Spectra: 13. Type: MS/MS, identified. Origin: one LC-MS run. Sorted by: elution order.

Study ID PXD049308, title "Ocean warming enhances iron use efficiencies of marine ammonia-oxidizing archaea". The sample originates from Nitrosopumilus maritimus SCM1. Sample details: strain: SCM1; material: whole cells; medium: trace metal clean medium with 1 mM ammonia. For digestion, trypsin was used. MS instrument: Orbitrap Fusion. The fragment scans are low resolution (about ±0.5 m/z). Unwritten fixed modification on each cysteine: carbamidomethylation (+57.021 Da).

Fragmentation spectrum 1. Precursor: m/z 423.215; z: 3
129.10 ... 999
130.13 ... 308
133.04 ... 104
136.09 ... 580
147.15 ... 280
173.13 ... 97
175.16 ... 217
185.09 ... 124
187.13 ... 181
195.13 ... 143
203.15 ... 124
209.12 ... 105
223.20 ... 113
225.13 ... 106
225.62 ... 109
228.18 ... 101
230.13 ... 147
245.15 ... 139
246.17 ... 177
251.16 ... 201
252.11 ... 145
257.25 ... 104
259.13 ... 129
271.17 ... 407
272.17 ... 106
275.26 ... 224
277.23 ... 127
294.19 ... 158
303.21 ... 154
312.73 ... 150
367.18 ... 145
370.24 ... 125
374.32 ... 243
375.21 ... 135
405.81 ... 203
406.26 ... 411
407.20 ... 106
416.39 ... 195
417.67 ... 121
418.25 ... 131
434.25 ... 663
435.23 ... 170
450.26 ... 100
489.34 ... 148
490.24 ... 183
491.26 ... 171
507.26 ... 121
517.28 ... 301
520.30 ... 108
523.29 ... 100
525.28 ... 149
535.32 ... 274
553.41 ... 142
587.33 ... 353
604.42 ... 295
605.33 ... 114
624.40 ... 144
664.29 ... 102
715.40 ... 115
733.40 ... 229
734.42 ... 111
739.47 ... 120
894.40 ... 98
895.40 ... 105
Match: RNYTEDDVKK (0.99)
Annotated peaks: y_1-H2O or a_1 129.10, Imm-Y 136.09, y_1 147.15, y_4++ or y_6+++ 245.15, y_2-H2O 257.25, b_2 271.17, y_2 275.26, y_6++ 367.18, y_3 374.32, a_3 406.26, b_3 434.25, b_3 13C 435.23, y_4 489.34, a_4 507.26, b_4-H2O 517.28, b_4 535.32, y_5-NH3 587.33, y_5 604.42, y_5 13C 605.33, b_5 664.29, y_6 733.40, y_6 13C 734.42, b_7 894.40

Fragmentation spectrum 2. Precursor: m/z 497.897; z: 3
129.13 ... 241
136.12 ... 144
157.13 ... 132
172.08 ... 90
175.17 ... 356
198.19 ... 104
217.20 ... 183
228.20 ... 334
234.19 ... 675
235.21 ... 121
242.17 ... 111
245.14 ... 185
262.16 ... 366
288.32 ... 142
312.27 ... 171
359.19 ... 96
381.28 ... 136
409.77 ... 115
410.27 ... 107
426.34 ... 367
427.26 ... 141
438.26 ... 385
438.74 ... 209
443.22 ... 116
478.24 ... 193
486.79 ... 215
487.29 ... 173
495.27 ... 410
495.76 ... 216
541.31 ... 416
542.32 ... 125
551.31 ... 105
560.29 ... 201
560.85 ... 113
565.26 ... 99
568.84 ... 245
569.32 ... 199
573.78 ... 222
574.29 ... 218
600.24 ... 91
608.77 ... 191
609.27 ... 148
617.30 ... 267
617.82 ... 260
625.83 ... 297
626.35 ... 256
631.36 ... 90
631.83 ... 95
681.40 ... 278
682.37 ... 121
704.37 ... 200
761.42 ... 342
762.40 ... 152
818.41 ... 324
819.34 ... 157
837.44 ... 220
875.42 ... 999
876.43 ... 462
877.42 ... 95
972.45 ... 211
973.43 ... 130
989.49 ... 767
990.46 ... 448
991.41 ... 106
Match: GAINFNGGGYDNHR (0.99)
Annotated peaks: b_2 129.13, Imm-Y 136.12, y_1 175.17, b_3 242.17, y_2 312.27, y_6++ 381.28, y_7++ 409.77, y_3 426.34, y_3 13C 427.26, y_8++ 438.26, y_9++ 495.27, y_4 541.31, y_4 13C 542.32, y_10++ 568.84, y_11++ 625.83, y_5 704.37, y_6 761.42, y_6 13C 762.40, y_7 818.41, y_7 13C 819.34, y_8 875.42, y_8 13C 876.43, y_9-NH3 972.45, y_9-NH3 13C 973.43, y_9 989.49, y_9 13C 990.46

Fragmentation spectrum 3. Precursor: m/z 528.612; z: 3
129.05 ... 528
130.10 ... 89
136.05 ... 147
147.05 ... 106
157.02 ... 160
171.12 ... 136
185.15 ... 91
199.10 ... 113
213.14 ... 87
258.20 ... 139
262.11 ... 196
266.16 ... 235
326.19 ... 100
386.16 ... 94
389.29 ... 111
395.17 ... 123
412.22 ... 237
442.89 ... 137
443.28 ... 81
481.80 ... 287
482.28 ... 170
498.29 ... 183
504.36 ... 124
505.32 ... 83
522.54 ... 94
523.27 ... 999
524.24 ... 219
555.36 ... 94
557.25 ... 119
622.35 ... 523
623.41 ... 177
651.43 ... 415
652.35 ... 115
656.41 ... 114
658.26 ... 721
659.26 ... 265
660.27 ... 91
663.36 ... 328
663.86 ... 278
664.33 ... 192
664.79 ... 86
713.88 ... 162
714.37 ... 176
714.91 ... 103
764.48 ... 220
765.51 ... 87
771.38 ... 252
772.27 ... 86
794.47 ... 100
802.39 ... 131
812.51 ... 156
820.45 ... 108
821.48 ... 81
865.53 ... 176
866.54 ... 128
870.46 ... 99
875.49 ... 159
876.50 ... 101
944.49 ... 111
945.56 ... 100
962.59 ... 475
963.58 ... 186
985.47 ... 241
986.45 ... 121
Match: HQEQVPTLFDNKK (0.99)
Annotated peaks: y_1-H2O 129.05, y_1 147.05, y_2-NH3 258.20, b_2 266.16, y_5++ 326.19, y_3 389.29, b_3 395.17, y_8++ 481.80, y_4 504.36, b_4 523.27, b_4 13C 524.24, b_5 622.35, b_5 13C 623.41, y_5 651.43, y_5 13C 652.35, y_6 764.48, y_6 13C 765.51, b_7-H2O 802.39, b_7 820.45, y_7 865.53, y_8 962.59, y_8 13C 963.58

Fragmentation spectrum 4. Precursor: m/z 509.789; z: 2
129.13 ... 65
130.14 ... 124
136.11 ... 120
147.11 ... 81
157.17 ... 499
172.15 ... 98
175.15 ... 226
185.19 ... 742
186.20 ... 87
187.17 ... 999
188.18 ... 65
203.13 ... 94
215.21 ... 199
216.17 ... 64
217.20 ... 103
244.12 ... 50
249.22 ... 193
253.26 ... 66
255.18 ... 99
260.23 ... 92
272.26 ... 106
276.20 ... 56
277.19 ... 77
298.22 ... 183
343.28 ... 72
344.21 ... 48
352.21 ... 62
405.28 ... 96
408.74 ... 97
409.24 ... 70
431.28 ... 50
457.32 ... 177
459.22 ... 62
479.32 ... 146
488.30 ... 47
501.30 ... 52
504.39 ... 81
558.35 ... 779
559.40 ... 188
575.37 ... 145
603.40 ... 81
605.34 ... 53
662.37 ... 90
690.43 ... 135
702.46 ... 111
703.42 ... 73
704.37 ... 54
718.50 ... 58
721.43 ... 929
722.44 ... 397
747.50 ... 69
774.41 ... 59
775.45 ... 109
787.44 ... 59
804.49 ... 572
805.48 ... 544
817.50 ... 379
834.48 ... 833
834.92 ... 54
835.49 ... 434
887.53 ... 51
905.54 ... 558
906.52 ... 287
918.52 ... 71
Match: IALYTNAPR (0.99)
Annotated peaks: Imm-Y 136.11, a_2 or y_1-H2O 157.17, y_1 175.15, b_2 185.19, y_2-NH3 255.18, y_2 272.26, b_3 298.22, y_3 343.28, y_4 457.32, y_5 558.35, y_5 13C 559.40, y_6 721.43, y_6 13C 722.44, b_7 747.50, y_7-NH3 817.50, y_7 834.48, y_8-H2O 887.53, y_8 905.54, y_8 13C 906.52

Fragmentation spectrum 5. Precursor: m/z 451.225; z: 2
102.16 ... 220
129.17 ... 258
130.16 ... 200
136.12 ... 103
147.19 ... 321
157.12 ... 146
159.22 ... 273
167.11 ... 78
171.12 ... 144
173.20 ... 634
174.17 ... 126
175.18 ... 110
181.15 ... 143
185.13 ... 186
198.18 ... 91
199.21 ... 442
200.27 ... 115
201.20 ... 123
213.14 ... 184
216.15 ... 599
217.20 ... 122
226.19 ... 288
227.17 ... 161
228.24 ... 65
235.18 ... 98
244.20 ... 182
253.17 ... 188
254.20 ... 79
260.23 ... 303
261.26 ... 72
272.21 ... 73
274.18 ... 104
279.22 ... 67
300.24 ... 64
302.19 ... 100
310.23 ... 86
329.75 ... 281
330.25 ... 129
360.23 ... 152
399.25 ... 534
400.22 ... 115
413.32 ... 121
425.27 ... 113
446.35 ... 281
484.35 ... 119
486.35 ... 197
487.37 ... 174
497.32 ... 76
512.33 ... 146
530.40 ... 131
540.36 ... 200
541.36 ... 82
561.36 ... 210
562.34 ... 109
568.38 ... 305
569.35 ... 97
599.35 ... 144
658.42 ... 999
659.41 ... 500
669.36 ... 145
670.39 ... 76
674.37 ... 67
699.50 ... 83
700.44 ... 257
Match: NEPDWLK (0.99)
Annotated peaks: y_1-H2O 129.17, y_1 147.19, Imm-W 159.22, a_2 216.15, b_2-H2O 226.19, b_2 244.20, y_2 260.23, y_4-H2O++ 272.21, y_5++ 329.75, y_3 446.35, y_4 561.36, y_5 658.42, y_5 13C 659.41

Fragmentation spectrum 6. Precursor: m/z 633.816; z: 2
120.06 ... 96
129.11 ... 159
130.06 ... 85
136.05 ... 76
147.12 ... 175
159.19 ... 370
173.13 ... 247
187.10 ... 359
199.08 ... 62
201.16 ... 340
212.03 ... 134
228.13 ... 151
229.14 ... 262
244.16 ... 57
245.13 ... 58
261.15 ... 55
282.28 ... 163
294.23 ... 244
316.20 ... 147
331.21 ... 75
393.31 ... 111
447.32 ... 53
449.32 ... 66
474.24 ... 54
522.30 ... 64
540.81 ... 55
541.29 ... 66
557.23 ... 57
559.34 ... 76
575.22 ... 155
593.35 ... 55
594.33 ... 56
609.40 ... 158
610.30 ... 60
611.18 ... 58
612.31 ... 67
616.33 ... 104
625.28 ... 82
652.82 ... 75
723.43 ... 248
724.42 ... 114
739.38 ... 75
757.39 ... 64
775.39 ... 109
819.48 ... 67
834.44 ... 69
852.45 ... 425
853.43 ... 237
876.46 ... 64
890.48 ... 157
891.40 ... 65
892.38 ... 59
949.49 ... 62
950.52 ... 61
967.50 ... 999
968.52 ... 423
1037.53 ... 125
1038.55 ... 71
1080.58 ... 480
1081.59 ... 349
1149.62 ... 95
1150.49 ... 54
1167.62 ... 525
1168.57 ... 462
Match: VSLDENSEVFK (0.99)
Annotated peaks: Imm-F 120.06, y_1-H2O 129.11, y_1 147.12, a_2 159.19, b_2 187.10, b_3-H2O 282.28, y_2 294.23, y_3 393.31, y_4 522.30, y_9++ 540.81, y_5 609.40, y_5 13C 610.30, y_6 723.43, y_6 13C 724.42, y_7-H2O 834.44, y_7 852.45, y_7 13C 853.43, y_8-H2O 949.49, y_8 967.50, y_8 13C 968.52, y_9 1080.58, y_9 13C 1081.59, y_10-H2O 1149.62, y_10 1167.62, y_10 13C 1168.57

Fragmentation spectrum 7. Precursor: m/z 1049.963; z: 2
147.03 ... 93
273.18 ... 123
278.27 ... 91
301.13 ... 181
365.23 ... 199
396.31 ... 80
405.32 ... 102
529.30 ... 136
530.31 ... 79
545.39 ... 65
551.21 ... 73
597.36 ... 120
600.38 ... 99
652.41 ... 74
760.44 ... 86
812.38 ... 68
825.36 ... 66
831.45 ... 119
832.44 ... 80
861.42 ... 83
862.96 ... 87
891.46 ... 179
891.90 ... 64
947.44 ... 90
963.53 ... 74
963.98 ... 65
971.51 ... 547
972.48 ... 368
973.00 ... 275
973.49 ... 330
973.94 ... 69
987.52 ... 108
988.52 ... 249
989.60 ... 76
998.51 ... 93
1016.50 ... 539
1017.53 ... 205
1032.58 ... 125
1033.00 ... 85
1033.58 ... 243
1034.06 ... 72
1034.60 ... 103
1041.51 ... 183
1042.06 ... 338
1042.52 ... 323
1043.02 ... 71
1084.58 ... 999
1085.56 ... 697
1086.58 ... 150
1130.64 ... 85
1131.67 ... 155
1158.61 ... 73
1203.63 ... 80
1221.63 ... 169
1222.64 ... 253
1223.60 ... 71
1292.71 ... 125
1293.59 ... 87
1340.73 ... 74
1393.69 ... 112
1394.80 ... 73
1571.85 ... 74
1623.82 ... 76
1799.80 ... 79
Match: HYLDAGADCIETNSFGSNK (0.90)
Annotated peaks: y_1 147.03, a_2 273.18, b_2 301.13, b_3-H2O 396.31, y_4 405.32, b_4 529.30, b_5 600.38, b_8-H2O 825.36

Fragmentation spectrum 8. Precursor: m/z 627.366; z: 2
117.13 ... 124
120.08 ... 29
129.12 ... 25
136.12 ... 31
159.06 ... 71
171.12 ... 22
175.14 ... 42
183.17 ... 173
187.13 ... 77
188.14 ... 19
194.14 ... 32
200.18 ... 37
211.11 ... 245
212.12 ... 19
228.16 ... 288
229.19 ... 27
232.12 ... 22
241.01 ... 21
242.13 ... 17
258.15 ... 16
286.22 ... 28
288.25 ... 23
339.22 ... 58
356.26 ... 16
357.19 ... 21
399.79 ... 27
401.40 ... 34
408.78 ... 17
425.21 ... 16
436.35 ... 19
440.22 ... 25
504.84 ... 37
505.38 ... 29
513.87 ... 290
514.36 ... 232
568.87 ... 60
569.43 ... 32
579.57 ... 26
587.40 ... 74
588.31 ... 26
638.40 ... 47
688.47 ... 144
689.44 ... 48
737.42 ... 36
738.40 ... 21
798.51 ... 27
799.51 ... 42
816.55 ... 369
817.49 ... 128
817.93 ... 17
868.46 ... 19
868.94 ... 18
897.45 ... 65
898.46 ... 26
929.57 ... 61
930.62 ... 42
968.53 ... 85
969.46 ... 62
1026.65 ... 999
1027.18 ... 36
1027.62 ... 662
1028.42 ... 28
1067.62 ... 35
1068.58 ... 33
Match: VQPIQTGELLR (0.99)
Annotated peaks: y_1 175.14, a_2 200.18, b_2-NH3 211.11, b_2 228.16, y_2 288.25, y_3 401.40, y_9++ 513.87, y_5-H2O 569.43, y_5 587.40, y_5 13C 588.31, y_6 688.47, y_6 13C 689.44, y_7-H2O 798.51, y_7-NH3 799.51, y_7 816.55, y_7 13C 817.49, y_8 929.57, y_8 13C 930.62, y_9 1026.65

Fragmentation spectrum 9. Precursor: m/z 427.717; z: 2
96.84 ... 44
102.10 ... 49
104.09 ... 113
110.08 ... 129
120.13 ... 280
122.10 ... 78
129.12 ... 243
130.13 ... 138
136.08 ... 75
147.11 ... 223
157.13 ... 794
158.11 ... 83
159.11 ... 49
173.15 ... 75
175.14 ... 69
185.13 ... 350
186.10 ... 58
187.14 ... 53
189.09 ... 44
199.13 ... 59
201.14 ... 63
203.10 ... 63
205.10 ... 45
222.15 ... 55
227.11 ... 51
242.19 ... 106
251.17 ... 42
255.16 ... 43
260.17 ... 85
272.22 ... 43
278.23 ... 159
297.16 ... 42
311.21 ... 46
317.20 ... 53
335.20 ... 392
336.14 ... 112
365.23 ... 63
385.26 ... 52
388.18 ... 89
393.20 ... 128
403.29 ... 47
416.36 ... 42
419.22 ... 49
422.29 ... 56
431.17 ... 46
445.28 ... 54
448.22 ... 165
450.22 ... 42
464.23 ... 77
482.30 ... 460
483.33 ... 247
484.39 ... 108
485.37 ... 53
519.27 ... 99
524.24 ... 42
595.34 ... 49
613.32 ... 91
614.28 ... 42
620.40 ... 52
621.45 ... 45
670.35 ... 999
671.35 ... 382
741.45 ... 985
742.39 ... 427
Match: LAGMFGMK (0.99)
Annotated peaks: Imm-M 104.09, Imm-F 120.13, y_1-H2O 129.12, y_1 147.11, a_2 157.13, b_2 185.13, b_3 242.19, y_2-H2O 260.17, y_2 278.23, y_3-H2O 317.20, y_3 335.20, y_4-H2O 464.23, y_4 482.30, y_5-H2O 595.34, y_5 613.32, y_5 13C 614.28, y_6 670.35, y_6 13C 671.35, y_7 741.45, y_7 13C 742.39

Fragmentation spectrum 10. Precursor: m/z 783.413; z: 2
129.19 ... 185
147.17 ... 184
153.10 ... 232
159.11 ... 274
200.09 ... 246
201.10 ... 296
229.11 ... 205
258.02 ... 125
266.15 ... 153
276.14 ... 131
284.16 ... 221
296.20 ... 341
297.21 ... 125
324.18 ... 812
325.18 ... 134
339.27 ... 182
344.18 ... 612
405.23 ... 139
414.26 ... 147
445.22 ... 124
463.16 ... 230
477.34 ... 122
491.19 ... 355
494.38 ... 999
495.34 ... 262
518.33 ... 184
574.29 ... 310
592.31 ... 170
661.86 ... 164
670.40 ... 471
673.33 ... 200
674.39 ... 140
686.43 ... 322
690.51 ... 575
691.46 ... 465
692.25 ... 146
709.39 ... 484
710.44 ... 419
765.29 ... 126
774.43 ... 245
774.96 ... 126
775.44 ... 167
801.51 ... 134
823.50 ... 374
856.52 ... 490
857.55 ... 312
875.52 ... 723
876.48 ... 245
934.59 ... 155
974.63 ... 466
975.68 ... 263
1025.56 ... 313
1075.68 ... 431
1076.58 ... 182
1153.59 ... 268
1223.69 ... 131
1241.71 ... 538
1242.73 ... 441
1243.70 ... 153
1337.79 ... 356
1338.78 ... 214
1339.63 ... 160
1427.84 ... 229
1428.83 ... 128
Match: PMDFTVGQPVPLHK (0.90)
Annotated peaks: y_1-H2O 129.19, y_1 147.17, a_2 201.10, b_2 229.11, y_2-H2O 266.15, y_2 284.16, b_3 344.18, a_4 463.16, y_4-NH3 477.34, b_4 491.19, y_4 494.38, y_4 13C 495.34, b_5-H2O 574.29, b_5 592.31, b_6-H2O 673.33, y_6 690.51, precursor-H2O++ 774.43, y_7-NH3 801.51, y_8 875.52, b_8 876.48, y_9 974.63, y_9 13C 975.68, y_10 1075.68, y_10 13C 1076.58, y_12 1337.79, y_12 13C 1338.78

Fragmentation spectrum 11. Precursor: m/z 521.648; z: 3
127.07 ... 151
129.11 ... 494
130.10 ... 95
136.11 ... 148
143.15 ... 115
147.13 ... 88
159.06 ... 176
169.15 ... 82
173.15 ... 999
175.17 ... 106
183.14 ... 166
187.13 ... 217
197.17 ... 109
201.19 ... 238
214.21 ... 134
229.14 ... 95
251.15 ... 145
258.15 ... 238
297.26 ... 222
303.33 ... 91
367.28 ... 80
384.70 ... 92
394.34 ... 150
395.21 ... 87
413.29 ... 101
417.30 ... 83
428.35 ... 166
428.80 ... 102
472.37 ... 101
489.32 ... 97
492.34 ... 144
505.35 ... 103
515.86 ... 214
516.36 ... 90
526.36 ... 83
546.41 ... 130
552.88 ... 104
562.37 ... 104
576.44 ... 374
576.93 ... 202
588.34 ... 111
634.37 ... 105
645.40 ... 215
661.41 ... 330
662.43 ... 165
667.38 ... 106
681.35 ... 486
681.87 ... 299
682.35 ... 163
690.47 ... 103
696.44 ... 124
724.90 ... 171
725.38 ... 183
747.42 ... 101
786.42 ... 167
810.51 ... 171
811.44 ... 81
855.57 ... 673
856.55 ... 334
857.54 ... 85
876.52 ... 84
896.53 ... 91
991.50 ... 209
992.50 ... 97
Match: QLGLPAKPIVELER (0.99)
Annotated peaks: y_1 175.17, a_2 214.21, b_4-H2O or b_8-H2O++ 394.34, y_3 417.30, y_7++ 428.35, y_8++ or b_5-NH3 492.34, precursor-H2O+++ 515.86, y_4 546.41, b_6-H2O 562.37, y_10++ 576.44, y_5 645.40, y_12++ 661.41, y_7 855.57, y_7 13C 856.55

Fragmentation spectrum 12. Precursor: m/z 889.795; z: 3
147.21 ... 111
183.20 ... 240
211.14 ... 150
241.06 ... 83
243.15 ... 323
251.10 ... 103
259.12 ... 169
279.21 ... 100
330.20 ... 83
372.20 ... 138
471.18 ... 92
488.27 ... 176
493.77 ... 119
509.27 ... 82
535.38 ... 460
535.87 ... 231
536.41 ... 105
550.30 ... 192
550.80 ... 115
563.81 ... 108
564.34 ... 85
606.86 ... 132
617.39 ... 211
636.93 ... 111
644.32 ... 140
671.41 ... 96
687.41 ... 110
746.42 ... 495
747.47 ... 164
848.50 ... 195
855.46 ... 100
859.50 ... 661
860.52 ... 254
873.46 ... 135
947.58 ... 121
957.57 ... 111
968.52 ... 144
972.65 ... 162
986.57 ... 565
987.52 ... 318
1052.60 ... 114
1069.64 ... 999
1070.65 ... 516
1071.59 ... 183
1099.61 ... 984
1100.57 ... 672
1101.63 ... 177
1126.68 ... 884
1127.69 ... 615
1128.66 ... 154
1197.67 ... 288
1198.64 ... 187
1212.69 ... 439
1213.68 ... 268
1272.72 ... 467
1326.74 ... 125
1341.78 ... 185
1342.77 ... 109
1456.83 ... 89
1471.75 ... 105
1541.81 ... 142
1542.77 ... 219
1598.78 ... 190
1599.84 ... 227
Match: AYNSAHQTLILEEAGPIIEENNIK (0.99)
Annotated peaks: y_1 147.21, y_4 488.27, b_9++ 493.77, y_9++ 535.38, b_10++ 550.30, y_10++ 563.81, b_11++ 606.86, y_5 617.39, b_6 644.32, b_12++ 671.41, y_6 746.42, y_6 13C 747.47, b_16++ 848.50, b_8-H2O 855.46, y_7 859.50, y_7 13C 860.52, b_8 873.46, b_9-H2O 968.52, y_8 972.65, b_9 986.57, b_9 13C 987.52, y_9-NH3 1052.60, y_9 1069.64, y_9 13C 1070.65, b_10 1099.61, b_10 13C 1100.57, y_10 1126.68, y_10 13C 1127.69, y_11 1197.67, y_11 13C 1198.64, b_11 1212.69, b_11 13C 1213.68, y_12 1326.74, b_12 1341.78, b_12 13C 1342.77, b_14 1541.81, b_15 1598.78, b_15 13C 1599.84

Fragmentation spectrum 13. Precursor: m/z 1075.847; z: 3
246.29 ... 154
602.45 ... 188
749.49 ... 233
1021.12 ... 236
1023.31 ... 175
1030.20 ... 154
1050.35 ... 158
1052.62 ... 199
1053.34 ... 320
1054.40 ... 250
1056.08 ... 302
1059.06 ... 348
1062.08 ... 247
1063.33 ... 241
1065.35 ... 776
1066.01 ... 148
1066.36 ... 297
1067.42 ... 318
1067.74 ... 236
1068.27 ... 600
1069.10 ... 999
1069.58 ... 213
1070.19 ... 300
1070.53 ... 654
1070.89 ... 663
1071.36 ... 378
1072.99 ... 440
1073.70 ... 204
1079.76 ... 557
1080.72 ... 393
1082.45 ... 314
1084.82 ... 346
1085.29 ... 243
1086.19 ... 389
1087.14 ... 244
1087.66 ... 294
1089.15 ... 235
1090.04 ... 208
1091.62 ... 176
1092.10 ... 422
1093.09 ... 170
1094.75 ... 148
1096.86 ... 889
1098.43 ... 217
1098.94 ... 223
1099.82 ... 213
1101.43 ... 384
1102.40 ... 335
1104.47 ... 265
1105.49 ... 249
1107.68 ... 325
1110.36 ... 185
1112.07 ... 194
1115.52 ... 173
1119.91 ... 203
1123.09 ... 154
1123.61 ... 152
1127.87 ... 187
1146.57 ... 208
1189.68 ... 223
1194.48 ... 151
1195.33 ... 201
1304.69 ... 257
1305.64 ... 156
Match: TNYENSDADALLLLCEVDNPTQFGIADVK (0.90)
Annotated peaks: y_2 246.29, y_6 602.45, y_7 749.49, y_19++ 1072.99, b_20-H2O++ 1115.52, y_11 1189.68, b_11 1194.48, y_12 1304.69, y_12 13C 1305.64